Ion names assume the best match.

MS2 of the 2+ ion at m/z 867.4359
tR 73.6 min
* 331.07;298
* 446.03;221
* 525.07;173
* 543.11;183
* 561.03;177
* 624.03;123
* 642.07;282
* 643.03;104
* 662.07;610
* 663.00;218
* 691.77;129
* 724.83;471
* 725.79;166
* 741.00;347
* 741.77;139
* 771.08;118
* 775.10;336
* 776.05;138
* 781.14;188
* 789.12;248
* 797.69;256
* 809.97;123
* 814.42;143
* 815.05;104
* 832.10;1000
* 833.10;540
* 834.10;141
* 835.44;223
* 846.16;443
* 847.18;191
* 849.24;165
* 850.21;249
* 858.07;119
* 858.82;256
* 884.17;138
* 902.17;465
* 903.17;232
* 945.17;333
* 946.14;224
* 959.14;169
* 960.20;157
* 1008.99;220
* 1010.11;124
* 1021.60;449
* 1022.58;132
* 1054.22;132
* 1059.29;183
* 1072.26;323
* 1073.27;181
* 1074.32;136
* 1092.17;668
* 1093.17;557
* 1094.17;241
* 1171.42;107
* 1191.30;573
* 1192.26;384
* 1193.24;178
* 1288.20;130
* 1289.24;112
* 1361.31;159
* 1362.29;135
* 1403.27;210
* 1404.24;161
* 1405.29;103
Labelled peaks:
- y8, 832.10
- y10, 1092.17
- y6, 662.07
- y11, 1191.30
- y10 isotope, 1093.17
- y8 isotope, 833.10
- y14 2+, 724.83
- b9, 902.17
- y11 isotope, 1192.26
- y7, 775.10
- y9, 945.17
- b11, 1072.26
- y3, 331.07
- b7, 642.07
- b8, 789.12
- b9 isotope, 903.17
- y9 isotope, 946.14
- y4, 446.03
- y6 isotope, 663.00
- b14, 1403.27
- y15 2+, 781.14
- b6, 543.11
- b11 isotope, 1073.27
- y5, 561.03
- b6-H2O, 525.07
- b10, 959.14
- b14 isotope, 1404.24
- y13, 1361.31
- y7 isotope, 776.05
- b9-H2O, 884.17
- y13 isotope, 1362.29
- b11-H2O, 1054.22
- b7-H2O, 624.03
- precursor-H2O 2+, 858.07
- b8-H2O, 771.08
- b7 isotope, 643.03
Possible identities:
  DGLSGLVM(ox)LGLTDDPSK (prob. 99%)
Mods: oxidation on M8
Elemental formula: C73H124N18O28S
Theoretical neutral mass: 1732.8553 Da
Share of listed intensity explained: 66%
Backbone bonds with an ion: 12 of 16
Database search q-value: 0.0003

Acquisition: Digestion: trypsin. How were the ions fragmented? By CID. Fragments were measured at unit resolution, so match them within 0.5 m/z.